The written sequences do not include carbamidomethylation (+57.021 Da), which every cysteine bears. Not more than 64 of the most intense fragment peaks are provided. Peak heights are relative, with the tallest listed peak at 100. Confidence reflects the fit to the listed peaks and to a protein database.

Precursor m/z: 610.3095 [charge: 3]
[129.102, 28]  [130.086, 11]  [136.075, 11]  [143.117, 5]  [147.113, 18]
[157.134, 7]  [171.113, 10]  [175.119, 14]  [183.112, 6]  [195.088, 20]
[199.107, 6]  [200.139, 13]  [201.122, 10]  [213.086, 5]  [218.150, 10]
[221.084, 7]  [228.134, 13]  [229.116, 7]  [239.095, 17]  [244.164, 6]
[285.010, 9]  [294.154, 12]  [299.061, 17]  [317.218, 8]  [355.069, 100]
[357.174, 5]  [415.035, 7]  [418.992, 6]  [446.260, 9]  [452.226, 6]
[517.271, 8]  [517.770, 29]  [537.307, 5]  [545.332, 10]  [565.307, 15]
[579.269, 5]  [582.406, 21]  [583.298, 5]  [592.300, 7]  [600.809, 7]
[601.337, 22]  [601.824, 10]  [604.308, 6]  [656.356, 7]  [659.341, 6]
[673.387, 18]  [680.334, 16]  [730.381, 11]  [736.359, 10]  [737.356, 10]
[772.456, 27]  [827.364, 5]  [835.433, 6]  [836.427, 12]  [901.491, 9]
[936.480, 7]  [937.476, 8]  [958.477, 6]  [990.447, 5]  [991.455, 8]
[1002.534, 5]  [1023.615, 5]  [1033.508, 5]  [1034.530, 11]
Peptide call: GHVTGIDM(ox)TEVQVEVAK (confidence 99%)
Modifications: oxidation on M8; Elemental formula: C77H129N21O28S; Error: +1.6 ppm; Bond coverage: 14 of 16; Protein: Arsenite methyltransferase (As3mt, Q91WU5); Precursor neutral mass: 1827.907 Da; Residues whose order the peaks leave open: G1-H2, T4-G5
Annotation: 129.102 y1-H2O; 130.086 y1-NH3; 147.113 y1; 195.088 b2; 200.139 y2-H2O; 201.122 y2-NH3; 218.150 y2; 294.154 b3; 317.218 y3; 357.174 int EVQ; 446.260 y4; 452.226 b5; 545.332 y5; 565.307 b6; 604.308 precursor-H2O+++; 656.356 y6-NH3; 673.387 y6; 680.334 b7; 772.456 y7; 827.364 b8; 901.491 y8; 1002.534 y9

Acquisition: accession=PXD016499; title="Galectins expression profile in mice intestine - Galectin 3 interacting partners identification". Species sampled: Mus musculus. Experimental condition: strain: C57BL/6; material: jejunum enterocytes. Cleavage enzyme: trypsin. Note that fragmentation was by HCD.